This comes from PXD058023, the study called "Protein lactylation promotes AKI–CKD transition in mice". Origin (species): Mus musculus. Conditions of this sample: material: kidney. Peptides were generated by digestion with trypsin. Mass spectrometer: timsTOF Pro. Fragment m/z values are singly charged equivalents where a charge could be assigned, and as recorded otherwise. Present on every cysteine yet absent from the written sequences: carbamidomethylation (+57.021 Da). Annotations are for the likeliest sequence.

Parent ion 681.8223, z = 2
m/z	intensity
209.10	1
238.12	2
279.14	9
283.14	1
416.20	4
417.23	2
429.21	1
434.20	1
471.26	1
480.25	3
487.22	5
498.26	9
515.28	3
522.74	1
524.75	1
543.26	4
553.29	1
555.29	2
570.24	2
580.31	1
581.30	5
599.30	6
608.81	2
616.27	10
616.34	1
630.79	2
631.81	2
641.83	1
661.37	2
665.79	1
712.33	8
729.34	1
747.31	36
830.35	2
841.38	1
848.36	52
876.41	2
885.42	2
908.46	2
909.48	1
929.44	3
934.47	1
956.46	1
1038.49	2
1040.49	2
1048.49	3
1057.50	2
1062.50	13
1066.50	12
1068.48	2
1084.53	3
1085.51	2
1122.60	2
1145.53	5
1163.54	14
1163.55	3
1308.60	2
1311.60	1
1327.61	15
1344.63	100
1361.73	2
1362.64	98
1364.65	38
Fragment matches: 279.14 -> y2+ +PY, 416.20 -> y3+ +H, 487.22 -> y4+ +A, 616.27 -> y5+ +E, 747.31 -> y6+ +M, 848.36 -> y7+ +T, 1062.50 -> y8+ +K(hib), 1163.54 -> y9+ +T, 515.28 -> b4+, 616.34 -> b5+ +T, 876.41 -> b7+ +ME, 1084.53 -> b9+ +AH, 830.35 -> y7-H2O+, 522.74 -> y8-H2O++, 1145.53 -> y9-H2O+, 283.14 -> b3-H2O+, 498.26 -> b4-NH3+, 599.30 -> b5-NH3+, 929.44 -> b8-H2O+, 1066.50 -> b9-H2O+, 1163.55 -> b10-H2O+, 1362.64 -> p+
Proposed sequence: QATK(hib)TMEAHPY
Confidence in the match: high, 90%
PTMs: hydroxyisobutyrylation on K4
Mass error: +1.1 ppm
Matched intensity: 56%
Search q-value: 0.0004
Protein: Complement C3 (C3, P01027)
Residues: 436-446
Taxon: Mus musculus
Precursor neutral mass: 1361.630 Da
Specificity: one end was not made by the enzyme
Order not shown by the fragments: Q1-A2, P10-Y11